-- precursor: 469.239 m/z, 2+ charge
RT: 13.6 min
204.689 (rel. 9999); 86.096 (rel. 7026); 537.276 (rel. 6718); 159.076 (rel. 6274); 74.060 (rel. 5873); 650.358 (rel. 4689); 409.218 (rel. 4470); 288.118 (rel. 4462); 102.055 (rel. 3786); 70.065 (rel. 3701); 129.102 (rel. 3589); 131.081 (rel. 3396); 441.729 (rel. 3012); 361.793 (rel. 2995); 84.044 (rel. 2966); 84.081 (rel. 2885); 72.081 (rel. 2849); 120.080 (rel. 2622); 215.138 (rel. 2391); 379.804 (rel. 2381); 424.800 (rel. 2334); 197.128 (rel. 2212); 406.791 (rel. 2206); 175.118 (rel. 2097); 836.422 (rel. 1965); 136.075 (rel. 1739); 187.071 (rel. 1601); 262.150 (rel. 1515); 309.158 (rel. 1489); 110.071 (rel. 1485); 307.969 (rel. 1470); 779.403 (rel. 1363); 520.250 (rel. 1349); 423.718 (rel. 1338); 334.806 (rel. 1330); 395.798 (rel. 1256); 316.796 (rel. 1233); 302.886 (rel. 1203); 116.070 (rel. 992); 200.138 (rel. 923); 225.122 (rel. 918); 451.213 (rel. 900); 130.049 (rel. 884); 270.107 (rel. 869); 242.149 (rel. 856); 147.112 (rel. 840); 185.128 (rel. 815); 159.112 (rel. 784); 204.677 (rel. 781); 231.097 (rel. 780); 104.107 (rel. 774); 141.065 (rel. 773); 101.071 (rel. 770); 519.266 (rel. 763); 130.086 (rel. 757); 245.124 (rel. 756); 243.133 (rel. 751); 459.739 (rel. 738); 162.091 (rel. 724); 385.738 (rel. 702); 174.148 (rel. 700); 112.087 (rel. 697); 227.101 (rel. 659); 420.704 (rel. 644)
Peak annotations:
y1 +R: 175.118
y2 +S: 262.150
y3 +F: 409.218
y4 +Q: 537.276
y5 +I: 650.358
y6 +E: 779.403
y7 +G: 836.422
b2 +TG: 159.076
b3 +E: 288.118
y2-17: 245.124
y4-18: 519.266
y4-17: 520.250
b2-18: 141.065
b3-18: 270.107
a1: 74.060
a2: 131.081
internal-GE: 187.071
internal-EI-28: 215.138
internal-EI-18: 225.122
internal-IQ: 242.149
internal-EI: 243.133
imm. E-18: 84.044
imm. L/I: 86.096
imm. Q: 101.071
imm. E: 102.055
imm. R-17: 112.087
imm. F: 120.080
Peptide: TGEIQFSR, very high
Mods: none
Intensity explained: 53%
Backbone bonds with an ion: 7 of 7
Taxon: Mus musculus
Observed mass: 936.463 Da
Order not shown by the fragments: none

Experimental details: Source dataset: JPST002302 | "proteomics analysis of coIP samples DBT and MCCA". The sample was taken from Mus musculus. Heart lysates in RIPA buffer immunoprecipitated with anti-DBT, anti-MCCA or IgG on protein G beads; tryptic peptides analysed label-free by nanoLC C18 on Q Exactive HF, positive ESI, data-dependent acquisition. Conditions of this sample: treatment: anti-DBT antibody pull-down. Digestion protease: trypsin. For these spectra the fragmentation method was HCD.